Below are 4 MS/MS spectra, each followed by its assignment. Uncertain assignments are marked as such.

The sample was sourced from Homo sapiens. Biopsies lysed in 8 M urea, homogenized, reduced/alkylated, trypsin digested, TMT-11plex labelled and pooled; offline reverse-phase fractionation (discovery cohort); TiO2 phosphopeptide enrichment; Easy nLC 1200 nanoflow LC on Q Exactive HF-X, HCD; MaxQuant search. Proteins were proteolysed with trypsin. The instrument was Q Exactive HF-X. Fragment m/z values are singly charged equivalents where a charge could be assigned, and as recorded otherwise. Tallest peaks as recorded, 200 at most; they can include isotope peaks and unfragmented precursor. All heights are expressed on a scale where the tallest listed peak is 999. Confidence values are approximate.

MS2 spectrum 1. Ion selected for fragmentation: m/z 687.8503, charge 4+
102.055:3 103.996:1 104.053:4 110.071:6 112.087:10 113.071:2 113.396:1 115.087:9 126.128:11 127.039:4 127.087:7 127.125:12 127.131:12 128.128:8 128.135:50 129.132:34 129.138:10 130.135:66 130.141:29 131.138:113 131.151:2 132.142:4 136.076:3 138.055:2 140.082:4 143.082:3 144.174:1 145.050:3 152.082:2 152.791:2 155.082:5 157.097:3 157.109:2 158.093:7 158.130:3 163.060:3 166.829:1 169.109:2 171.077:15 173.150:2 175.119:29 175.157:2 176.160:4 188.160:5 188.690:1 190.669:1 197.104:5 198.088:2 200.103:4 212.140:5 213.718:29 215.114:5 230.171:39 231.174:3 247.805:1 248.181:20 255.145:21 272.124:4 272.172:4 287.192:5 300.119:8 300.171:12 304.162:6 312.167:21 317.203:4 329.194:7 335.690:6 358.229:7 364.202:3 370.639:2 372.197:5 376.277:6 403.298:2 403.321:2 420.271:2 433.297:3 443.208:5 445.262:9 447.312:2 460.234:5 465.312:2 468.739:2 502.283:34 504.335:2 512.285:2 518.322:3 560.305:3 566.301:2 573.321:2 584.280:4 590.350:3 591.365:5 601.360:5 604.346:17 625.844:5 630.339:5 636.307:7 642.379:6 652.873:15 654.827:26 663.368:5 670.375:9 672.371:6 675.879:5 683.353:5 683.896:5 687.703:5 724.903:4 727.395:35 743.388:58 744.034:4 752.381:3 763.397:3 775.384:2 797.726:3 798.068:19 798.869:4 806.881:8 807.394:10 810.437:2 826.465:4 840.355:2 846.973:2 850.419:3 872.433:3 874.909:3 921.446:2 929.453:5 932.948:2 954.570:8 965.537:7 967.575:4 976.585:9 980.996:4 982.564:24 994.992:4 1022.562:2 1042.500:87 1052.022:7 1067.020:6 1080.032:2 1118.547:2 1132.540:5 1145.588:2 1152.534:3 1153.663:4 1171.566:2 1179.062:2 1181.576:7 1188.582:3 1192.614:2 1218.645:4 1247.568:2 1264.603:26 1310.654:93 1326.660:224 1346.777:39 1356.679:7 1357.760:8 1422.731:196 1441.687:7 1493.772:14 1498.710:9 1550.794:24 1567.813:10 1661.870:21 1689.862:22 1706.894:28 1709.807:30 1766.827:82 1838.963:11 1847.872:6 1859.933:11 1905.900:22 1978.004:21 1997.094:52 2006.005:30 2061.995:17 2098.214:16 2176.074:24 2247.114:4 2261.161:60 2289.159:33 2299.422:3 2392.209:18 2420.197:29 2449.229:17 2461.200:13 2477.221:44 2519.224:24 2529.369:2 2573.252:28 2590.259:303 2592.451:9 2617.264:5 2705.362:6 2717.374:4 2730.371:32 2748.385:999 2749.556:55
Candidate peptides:
  [TMT6plex]-GASGPAGVRGPNGDAGRP[Oxidation]GEP[Oxidation]GLMGPR, probability 70%
Fragment matches: {"102.055": "E immonium", "104.053": "M immonium", "112.087": "R-NH3 immonium", "126.128": "reporter ion", "127.125": "reporter ion", "127.131": "reporter ion", "128.128": "reporter ion", "128.135": "reporter ion", "129.132": "reporter ion", "129.138": "reporter ion", "130.135": "reporter ion", "130.141": "reporter ion", "131.138": "reporter ion", "131.151": "reporter ion", "132.142": "reporter ion isotope", "157.109": "y1-H2O+", "158.093": "y1-NH3+", "175.119": "y1+", "230.171": "whole tag", "231.174": "whole tag isotope", "255.145": "y2-NH3+", "272.172": "y2+", "287.192": "b1+", "300.119": "int. P[Oxidation]GE", "312.167": "y3-NH3+", "329.194": "y3+", "358.229": "b2+", "372.197": "y7++", "443.208": "y4-NH3+", "445.262": "b3+", "460.234": "y4+", "502.283": "b4+", "560.305": "b11-NH3++", "573.321": "y5+", "625.844": "b12++", "630.339": "y6+", "642.379": "a6+", "654.827": "y13-H2O++", "670.375": "b6+", "683.353": "p-H2O++++", "727.395": "b7+", "743.388": "y7+", "797.726": "y25+++", "806.881": "y16++", "826.465": "b8+", "872.433": "y8+", "874.909": "y18-H2O++", "929.453": "y9+", "954.570": "a9+", "965.537": "b9-NH3+", "982.564": "b9+", "994.992": "b20-NH3++", "1022.562": "b10-NH3+", "1042.500": "y10+", "1067.020": "y22-NH3++", "1080.032": "b22-NH3++", "1181.576": "y11-NH3+", "1326.660": "y13+", "1422.731": "b14+", "1441.687": "y14+", "1493.772": "b15+", "1498.710": "y15+", "1550.794": "b16+", "1689.862": "b17-NH3+", "1706.894": "b17+", "1709.807": "y17+", "1766.827": "y18+", "1859.933": "b19-NH3+", "1905.900": "y19-NH3+", "1978.004": "a20+", "2006.005": "b20+", "2061.995": "y21-NH3+", "2176.074": "b22+", "2247.114": "y23+", "2261.161": "a23+", "2289.159": "b23+", "2392.209": "a24+", "2420.197": "b24+", "2449.229": "a25+", "2477.221": "b25+", "2748.385": "p+"}

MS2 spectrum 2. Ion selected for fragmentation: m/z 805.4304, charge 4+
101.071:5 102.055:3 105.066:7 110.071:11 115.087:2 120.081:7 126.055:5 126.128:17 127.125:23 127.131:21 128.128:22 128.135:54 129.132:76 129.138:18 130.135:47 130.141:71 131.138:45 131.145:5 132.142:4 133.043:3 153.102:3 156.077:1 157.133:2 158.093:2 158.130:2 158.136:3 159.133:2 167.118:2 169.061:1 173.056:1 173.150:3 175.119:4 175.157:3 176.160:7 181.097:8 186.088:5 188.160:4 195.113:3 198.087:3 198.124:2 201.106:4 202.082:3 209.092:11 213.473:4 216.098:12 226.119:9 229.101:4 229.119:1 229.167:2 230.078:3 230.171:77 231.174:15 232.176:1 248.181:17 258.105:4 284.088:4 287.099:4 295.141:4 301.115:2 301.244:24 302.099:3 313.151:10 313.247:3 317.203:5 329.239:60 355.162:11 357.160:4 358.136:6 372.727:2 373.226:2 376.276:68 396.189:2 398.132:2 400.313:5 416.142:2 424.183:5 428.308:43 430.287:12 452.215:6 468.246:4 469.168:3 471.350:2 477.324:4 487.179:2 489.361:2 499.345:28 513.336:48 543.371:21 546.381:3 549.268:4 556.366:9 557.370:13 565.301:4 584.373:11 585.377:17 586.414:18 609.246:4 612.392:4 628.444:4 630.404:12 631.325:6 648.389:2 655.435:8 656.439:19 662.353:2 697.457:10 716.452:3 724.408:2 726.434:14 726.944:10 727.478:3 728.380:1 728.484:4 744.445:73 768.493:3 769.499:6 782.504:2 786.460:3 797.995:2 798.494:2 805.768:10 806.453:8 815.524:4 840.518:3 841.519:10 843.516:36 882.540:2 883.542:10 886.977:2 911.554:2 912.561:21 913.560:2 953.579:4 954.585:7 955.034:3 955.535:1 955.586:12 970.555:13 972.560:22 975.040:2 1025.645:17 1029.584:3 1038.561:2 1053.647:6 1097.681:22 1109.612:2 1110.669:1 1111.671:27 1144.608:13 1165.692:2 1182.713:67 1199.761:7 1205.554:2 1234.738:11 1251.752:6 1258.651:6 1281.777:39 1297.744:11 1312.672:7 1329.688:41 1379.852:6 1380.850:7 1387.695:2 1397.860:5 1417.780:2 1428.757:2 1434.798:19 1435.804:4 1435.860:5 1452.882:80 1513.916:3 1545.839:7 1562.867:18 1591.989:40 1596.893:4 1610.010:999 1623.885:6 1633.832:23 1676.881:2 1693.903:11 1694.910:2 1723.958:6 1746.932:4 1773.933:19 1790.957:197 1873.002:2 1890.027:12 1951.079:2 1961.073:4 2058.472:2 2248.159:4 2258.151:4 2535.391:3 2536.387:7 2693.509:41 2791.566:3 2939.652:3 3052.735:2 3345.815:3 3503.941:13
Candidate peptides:
  [TMT6plex]-SLLSNVEGDNAVPMQHN[Deamidated]NRPTQPLK[TMT6plex], probability 95%
Fragment matches: {"101.071": "Q immonium", "102.055": "E immonium", "110.071": "H immonium", "126.128": "reporter ion", "127.125": "reporter ion", "127.131": "reporter ion", "128.128": "reporter ion", "128.135": "reporter ion", "129.132": "reporter ion", "129.138": "reporter ion", "130.135": "reporter ion", "130.141": "reporter ion", "131.138": "reporter ion", "131.145": "reporter ion", "132.142": "reporter ion isotope", "230.171": "whole tag", "231.174": "whole tag isotope", "232.176": "whole tag 2nd isotope", "284.088": "int. EGD-H2O", "287.099": "int. GDN", "301.115": "int. DNA", "302.099": "int. EGD", "317.203": "b1+", "357.160": "int. PMQ", "358.136": "int. GDNA", "376.276": "y1+", "416.142": "int. EGDN", "430.287": "b2+", "471.350": "y2-H2O+", "489.361": "y2+", "543.371": "b3+", "565.301": "y12+++", "586.414": "y3+", "609.246": "int. PMQHN[Deamidated]", "612.392": "b4-H2O+", "630.404": "b4+", "716.452": "a5+", "726.434": "b5-H2O+", "744.445": "b5+", "798.494": "y5-NH3+", "815.524": "y5+", "843.516": "b6+", "886.977": "y13-H2O++", "972.560": "b7+", "1029.584": "b8+", "1144.608": "b9+", "1165.692": "y8-NH3+", "1182.713": "y8+", "1258.651": "b10+", "1297.744": "y9+", "1312.672": "b11-NH3+", "1329.688": "b11+", "1417.780": "y10-NH3+", "1428.757": "b12+", "1434.798": "y10+", "1435.804": "y10+ isotope", "1545.839": "y11-NH3+", "1562.867": "y11+", "1676.881": "y12-NH3+", "1693.903": "y12+", "1694.910": "y12+ isotope", "1773.933": "y13-NH3+", "1790.957": "y13+", "1873.002": "y14-NH3+", "1890.027": "y14+", "1961.073": "y15+"}

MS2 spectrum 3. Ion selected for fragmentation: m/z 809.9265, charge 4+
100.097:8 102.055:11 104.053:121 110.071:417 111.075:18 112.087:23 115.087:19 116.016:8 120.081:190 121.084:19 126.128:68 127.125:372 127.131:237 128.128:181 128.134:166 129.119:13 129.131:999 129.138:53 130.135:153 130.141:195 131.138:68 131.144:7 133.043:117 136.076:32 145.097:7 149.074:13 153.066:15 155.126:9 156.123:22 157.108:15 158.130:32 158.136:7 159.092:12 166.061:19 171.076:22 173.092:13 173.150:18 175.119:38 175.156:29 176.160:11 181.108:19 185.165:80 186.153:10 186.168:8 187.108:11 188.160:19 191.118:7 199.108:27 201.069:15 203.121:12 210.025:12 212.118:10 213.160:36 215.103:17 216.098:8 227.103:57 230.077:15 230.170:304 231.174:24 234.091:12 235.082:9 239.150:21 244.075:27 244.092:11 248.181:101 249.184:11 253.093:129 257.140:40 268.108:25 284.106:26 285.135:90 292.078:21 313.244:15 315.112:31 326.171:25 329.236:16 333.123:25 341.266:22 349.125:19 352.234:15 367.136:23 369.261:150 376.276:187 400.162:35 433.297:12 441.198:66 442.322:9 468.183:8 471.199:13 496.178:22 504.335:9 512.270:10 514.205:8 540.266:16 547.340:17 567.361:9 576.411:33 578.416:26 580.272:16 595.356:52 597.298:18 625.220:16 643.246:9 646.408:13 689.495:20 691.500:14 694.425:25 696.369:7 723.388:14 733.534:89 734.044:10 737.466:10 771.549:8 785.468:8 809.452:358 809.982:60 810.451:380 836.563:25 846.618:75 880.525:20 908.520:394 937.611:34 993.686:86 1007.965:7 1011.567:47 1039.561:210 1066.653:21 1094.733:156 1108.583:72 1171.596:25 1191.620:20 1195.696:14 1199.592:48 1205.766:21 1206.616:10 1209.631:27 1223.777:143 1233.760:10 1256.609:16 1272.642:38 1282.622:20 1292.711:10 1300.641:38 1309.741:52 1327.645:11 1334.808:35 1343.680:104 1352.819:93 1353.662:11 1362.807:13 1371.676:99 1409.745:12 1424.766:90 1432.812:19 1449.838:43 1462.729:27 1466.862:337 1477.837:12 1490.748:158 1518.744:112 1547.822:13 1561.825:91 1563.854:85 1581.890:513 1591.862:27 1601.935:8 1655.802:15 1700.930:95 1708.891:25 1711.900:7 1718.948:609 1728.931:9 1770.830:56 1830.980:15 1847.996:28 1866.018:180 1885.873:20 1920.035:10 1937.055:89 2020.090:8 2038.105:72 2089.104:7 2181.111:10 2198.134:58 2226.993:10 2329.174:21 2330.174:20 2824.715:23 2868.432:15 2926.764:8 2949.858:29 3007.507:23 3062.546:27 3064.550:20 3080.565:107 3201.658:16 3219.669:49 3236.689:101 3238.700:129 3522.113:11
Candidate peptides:
  LVRPEVDVMC[Carbamidomethyl]TAFHDNEETFLK[TMT6plex]K[TMT6plex], probability 99%
Fragment matches: {"102.055": "E immonium", "104.053": "M immonium", "110.071": "H immonium", "111.075": "H immonium isotope", "112.087": "R-NH3 immonium", "120.081": "F immonium", "121.084": "F immonium isotope", "126.128": "reporter ion", "127.125": "reporter ion", "127.131": "reporter ion", "128.128": "reporter ion", "128.134": "reporter ion", "129.131": "reporter ion", "129.138": "reporter ion", "130.135": "reporter ion", "130.141": "reporter ion", "131.138": "reporter ion", "131.144": "reporter ion", "133.043": "C(cam) immonium", "145.097": "int. TA-CO", "173.092": "int. TA", "185.165": "a2+", "186.168": "a2+ isotope", "187.108": "int. VD-CO", "199.108": "int. PE-CO", "213.160": "b2+", "215.103": "int. VD", "216.098": "int. NE-CO", "227.103": "int. PE", "230.077": "int. DN", "230.170": "whole tag", "231.174": "whole tag isotope", "244.092": "int. NE", "253.093": "int. HD", "257.140": "int. FH-CO", "285.135": "int. FH", "292.078": "int. MC[Carbamidomethyl]", "315.112": "int. C[Carbamidomethyl]TA-H2O", "326.171": "int. PEV", "333.123": "int. C[Carbamidomethyl]TA", "341.266": "a3+", "352.234": "b3-NH3+", "367.136": "int. HDN", "369.261": "b3+", "376.276": "y1+", "400.162": "int. FHD", "441.198": "int. PEVD", "471.199": "int. AFHD", "496.178": "int. HDNE", "514.205": "int. FHDN", "540.266": "int. PEVDV", "567.361": "a5+", "595.356": "b5+", "694.425": "b6+", "733.534": "y2+", "846.618": "y3+", "880.525": "a8+", "908.520": "b8+", "993.686": "y4+", "1011.567": "a9+", "1039.561": "b9+", "1094.733": "y5+", "1171.596": "a10+", "1199.592": "b10+", "1205.766": "y6-H2O+", "1223.777": "y6+", "1272.642": "a11+", "1282.622": "b11-H2O+", "1300.641": "b11+", "1334.808": "y7-H2O+", "1343.680": "a12+", "1352.819": "y7+", "1353.662": "b12-H2O+", "1371.676": "b12+", "1449.838": "y8-NH3+", "1466.862": "y8+", "1490.748": "a13+", "1518.744": "b13+", "1581.890": "y9+", "1655.802": "b14+", "1700.930": "y10-H2O+", "1718.948": "y10+", "1770.830": "b15+", "1847.996": "y11-H2O+", "1866.018": "y11+", "1920.035": "y12-NH3+", "1937.055": "y12+", "2020.090": "y13-H2O+", "2038.105": "y13+", "2181.111": "y14-NH3+", "2198.134": "y14+", "2226.993": "b19-NH3+", "2329.174": "y15+", "2330.174": "y15+ isotope", "2868.432": "y20+", "3007.507": "y21-NH3+", "3236.689": "p+"}

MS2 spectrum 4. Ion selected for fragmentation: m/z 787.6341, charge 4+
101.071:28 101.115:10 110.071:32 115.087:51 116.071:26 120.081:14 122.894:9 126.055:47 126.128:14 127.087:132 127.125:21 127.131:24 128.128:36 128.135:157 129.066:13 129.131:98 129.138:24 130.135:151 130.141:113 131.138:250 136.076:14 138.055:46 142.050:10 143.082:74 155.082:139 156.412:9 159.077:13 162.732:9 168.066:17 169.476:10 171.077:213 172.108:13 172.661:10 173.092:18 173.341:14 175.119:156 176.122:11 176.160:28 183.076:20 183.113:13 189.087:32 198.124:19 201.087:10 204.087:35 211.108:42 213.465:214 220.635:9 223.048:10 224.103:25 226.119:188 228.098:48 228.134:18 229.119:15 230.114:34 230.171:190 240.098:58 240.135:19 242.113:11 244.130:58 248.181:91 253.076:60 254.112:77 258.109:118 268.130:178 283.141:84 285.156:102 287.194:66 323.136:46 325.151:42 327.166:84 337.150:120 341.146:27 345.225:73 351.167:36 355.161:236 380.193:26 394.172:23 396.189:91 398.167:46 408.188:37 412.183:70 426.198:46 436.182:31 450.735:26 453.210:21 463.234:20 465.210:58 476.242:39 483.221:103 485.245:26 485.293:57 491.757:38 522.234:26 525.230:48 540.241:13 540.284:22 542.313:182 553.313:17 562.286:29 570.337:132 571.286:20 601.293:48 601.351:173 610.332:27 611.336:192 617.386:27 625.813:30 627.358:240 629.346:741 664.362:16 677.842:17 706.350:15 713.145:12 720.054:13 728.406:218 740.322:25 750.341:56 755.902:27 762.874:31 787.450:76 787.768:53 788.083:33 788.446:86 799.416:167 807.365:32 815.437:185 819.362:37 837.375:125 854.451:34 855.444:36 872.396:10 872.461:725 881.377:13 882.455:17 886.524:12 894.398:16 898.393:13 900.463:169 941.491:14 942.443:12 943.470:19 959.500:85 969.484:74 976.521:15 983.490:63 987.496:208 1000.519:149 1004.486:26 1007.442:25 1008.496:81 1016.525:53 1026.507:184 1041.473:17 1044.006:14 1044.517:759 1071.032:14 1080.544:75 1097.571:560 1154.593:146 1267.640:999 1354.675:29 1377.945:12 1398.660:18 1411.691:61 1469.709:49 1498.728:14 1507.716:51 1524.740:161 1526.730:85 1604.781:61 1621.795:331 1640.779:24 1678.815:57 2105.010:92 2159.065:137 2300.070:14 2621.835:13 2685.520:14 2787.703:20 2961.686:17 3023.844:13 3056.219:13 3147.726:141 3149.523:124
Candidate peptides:
  [TMT6plex]-GPTGSP[Oxidation]GTSGPP[Oxidation]GSAGPP[Oxidation]GSP[Oxidation]GPQGSTGPQGIR, probability 70%
Fragment matches: {"101.071": "Q immonium", "126.128": "reporter ion", "127.087": "int. GP-CO", "127.125": "reporter ion", "127.131": "reporter ion", "128.128": "reporter ion", "128.135": "reporter ion", "129.066": "int. AG", "129.131": "reporter ion", "129.138": "reporter ion", "130.135": "reporter ion", "130.141": "reporter ion", "131.138": "reporter ion", "143.082": "int. P[Oxidation]G-CO", "155.082": "int. GP", "159.077": "int. TG", "171.077": "int. P[Oxidation]G", "173.092": "int. SP[Oxidation]-CO", "175.119": "y1+", "176.122": "y1+ isotope", "183.076": "int. SP[Oxidation]-H2O", "183.113": "int. PP[Oxidation]-CO", "189.087": "int. TS", "198.124": "int. PQ-CO", "201.087": "int. SP[Oxidation]", "211.108": "int. PP[Oxidation]", "224.103": "int. SGP-H2O", "226.119": "int. PQ", "230.171": "whole tag", "240.098": "int. GSP[Oxidation]-H2O", "242.113": "int. SGP", "258.109": "int. GSP[Oxidation]", "268.130": "int. GPP[Oxidation]", "283.141": "int. GPQ", "287.194": "b1+", "325.151": "int. GPP[Oxidation]G", "345.225": "y3+", "355.161": "int. SGPP[Oxidation]", "396.189": "int. P[Oxidation]GPQ", "426.198": "int. PP[Oxidation]GSA", "453.210": "int. P[Oxidation]GPQG", "483.221": "int. PP[Oxidation]GSAG", "485.293": "b3+", "491.757": "y10-H2O++", "525.230": "int. PP[Oxidation]GSP[Oxidation]G", "540.241": "int. P[Oxidation]GPQGS", "540.284": "y11-H2O++", "542.313": "b4+", "553.313": "y5-NH3+", "570.337": "y5+", "601.351": "a5+", "610.332": "y6-NH3+", "611.336": "b5-H2O+", "625.813": "y13-NH3++", "627.358": "y6+", "629.346": "b5+", "677.842": "y14++", "706.350": "y15++", "728.406": "y7+", "762.874": "y16++", "799.416": "b7+", "815.437": "y8+", "854.451": "y9-H2O+", "872.461": "y9+", "882.455": "b8-H2O+", "900.463": "b8+", "959.500": "a9+", "969.484": "b9-H2O+", "983.490": "y10-NH3+", "987.496": "b9+", "1000.519": "y10+", "1016.525": "a10+", "1026.507": "b10-H2O+", "1044.517": "b10+", "1080.544": "y11-NH3+", "1097.571": "y11+", "1154.593": "y12+", "1267.640": "y13+", "1354.675": "y14+", "1398.660": "b14+", "1411.691": "y15+", "1469.709": "b15+", "1498.728": "a16+", "1507.716": "y16-NH3+", "1524.740": "y16+", "1526.730": "b16+", "1604.781": "y17-NH3+", "1621.795": "y17+", "1678.815": "y18+"}